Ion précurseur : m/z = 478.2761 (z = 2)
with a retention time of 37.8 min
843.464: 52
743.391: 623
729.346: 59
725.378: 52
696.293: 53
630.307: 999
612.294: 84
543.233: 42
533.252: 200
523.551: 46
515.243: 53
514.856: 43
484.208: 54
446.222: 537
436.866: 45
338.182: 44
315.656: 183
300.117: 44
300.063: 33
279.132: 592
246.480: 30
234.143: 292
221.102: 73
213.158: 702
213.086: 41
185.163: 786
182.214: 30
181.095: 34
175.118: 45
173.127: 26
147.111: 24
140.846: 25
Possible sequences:
1. IVLPSPDSK (almost certain, 99%)
Modified residues: none | Share of listed intensity explained: 78% | Cleavages seen: 6 of 8 | Neutral mass: 954.538 Da | Order taken from the database: I1-V2, P6-D7
Peaks accounted for:
843.464: 52 [?]
743.391: 623 [y7]
729.346: 59 [?]
725.378: 52 [y7-H2O]
696.293: 53 [?]
630.307: 999 [y6]
612.294: 84 [y6-H2O]
543.233: 42 [?]
533.252: 200 [y5]
523.551: 46 [?]
515.243: 53 [y5-H2O]
514.856: 43 [?]
484.208: 54 [?]
446.222: 537 [y4]
436.866: 45 [?]
338.182: 44 [?]
315.656: 183 [y6^2]
300.117: 44 [internal-SPD]
300.063: 33 [?]
279.132: 592 [?]
246.480: 30 [?]
234.143: 292 [y2]
221.102: 73 [?]
213.158: 702 [b2]
213.086: 41 [internal-PD]
185.163: 786 [a2]
182.214: 30 [?]
181.095: 34 [?]
175.118: 45 [?]
173.127: 26 [?]
147.111: 24 [y1]
140.846: 25 [?]

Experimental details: Sample species: Arabidopsis thaliana. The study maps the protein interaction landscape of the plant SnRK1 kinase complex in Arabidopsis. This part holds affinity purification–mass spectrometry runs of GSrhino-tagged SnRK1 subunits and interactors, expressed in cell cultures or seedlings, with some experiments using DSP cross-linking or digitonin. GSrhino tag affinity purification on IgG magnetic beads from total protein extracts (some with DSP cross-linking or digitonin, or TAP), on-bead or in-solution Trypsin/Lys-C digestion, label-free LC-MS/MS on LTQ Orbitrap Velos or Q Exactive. Peptides were generated by digestion with trypsin.